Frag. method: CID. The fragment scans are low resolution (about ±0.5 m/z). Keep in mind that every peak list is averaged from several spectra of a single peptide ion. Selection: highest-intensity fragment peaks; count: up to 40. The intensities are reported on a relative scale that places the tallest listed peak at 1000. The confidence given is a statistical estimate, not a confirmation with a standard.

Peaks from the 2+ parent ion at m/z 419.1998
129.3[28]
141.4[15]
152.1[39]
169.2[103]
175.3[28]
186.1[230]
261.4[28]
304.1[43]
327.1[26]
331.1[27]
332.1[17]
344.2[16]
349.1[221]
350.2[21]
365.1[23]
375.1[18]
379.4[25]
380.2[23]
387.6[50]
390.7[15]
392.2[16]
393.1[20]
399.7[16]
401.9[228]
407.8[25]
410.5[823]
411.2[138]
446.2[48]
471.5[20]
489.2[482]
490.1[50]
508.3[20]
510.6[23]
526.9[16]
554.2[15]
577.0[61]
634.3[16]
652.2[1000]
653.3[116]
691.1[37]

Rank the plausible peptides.
1. GQYPMNK (very high, 99%)

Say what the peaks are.
652.2,y5
410.5,p-H2O^2
489.2,y4
186.1,b2
349.1,b3
653.3,y5+i
169.2,b2-NH3
577.0,b5
490.1,y4+i
446.2,b4
691.1,b6
331.1,b3-H2O
350.2,b3+i

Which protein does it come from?
2',3'-cyclic-nucleotide 2'-phosphodiesterase/3'-nucleotidase (cpdB, P08331), residues 624 to 630.